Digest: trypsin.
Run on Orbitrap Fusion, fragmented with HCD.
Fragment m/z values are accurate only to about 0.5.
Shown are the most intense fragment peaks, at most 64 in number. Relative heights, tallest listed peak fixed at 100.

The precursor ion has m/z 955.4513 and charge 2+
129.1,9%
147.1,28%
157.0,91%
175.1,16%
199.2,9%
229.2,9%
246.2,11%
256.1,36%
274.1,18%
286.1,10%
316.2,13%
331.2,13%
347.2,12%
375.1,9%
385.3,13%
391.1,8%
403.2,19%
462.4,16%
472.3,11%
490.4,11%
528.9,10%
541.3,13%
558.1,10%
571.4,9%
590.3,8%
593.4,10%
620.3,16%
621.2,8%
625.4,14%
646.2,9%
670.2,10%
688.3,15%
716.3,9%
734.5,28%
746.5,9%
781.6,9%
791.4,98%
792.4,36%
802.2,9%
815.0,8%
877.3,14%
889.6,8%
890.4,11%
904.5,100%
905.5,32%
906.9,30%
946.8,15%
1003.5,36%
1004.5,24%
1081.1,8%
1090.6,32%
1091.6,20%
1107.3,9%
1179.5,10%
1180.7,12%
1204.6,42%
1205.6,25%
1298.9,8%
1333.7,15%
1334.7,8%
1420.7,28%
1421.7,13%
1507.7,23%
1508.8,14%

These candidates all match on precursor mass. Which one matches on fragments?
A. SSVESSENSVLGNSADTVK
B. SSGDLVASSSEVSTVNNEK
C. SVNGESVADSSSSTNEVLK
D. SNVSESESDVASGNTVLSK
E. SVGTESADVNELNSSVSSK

A
The counts of b and y ions that match are 19 for A, 5 for B, 3 for C, 3 for D and 1 for E.

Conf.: 0.99
Assigned peaks:
* 129.1 = y1-18
* 147.1 = y1 or a2
* 157.0 = b2-18
* 175.1 = b2
* 229.2 = y2-17
* 246.2 = y2 or a3
* 256.1 = b3-18
* 274.1 = b3
* 347.2 = y3
* 375.1 = a4
* 385.3 = b4-18
* 403.2 = b4
* 462.4 = y4 or a5
* 472.3 = b5-18
* 490.4 = b5
* 620.3 = y6
* 621.2 = y6 M+1
* 688.3 = b7-18
* 734.5 = y7
* 791.4 = y8
* 792.4 = y8 M+1
* 802.2 = b8-18
* 890.4 = b9-17
* 904.5 = y9
* 905.5 = y9 M+1
* 1003.5 = y10
* 1004.5 = y10 M+1
* 1090.6 = y11
* 1091.6 = y11 M+1
* 1204.6 = y12
* 1205.6 = y12 M+1
* 1333.7 = y13
* 1334.7 = y13 M+1
* 1420.7 = y14
* 1421.7 = y14 M+1
* 1507.7 = y15
* 1508.8 = y15 M+1